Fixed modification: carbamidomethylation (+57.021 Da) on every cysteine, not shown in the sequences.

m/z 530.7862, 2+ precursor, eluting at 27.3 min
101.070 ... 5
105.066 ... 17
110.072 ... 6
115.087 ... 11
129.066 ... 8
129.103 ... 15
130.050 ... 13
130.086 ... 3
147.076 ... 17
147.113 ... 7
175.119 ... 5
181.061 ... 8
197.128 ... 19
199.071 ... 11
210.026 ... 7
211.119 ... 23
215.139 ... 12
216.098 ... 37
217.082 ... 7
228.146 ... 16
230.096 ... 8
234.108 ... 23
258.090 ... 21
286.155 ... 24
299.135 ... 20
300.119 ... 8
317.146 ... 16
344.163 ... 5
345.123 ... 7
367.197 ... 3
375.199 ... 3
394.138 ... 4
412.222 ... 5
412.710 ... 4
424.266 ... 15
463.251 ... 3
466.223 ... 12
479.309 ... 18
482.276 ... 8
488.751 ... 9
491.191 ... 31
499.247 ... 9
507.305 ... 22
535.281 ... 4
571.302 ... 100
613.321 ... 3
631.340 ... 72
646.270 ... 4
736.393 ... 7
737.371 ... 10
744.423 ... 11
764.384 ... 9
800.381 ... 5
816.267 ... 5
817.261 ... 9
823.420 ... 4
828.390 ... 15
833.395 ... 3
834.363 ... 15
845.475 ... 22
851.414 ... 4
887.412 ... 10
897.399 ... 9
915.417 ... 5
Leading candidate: SQTLPATSQK 99%
Monoisotopic mass: 1059.5560 Da
Bonds covered: 5 of 9
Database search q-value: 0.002
Identified fragments: 101.070 -> immonium Q, 129.103 -> y1-H2O, 130.086 -> y1-NH3, 147.113 -> y1, 199.071 -> b2-NH3, 216.098 -> b2, 299.135 -> b3-H2O, 300.119 -> b3-NH3, 317.146 -> b3, 412.222 -> b4-H2O, 463.251 -> y4, 631.340 -> y6, 744.423 -> y7, 845.475 -> y8

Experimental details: Sample origin: Drosophila melanogaster. Experimental condition: strain: w1118; material: sperm from seminal vesicles; time: 7 days old; medium: cornmeal medium. Cleaved with trypsin. The instrument in this experiment was Q Exactive.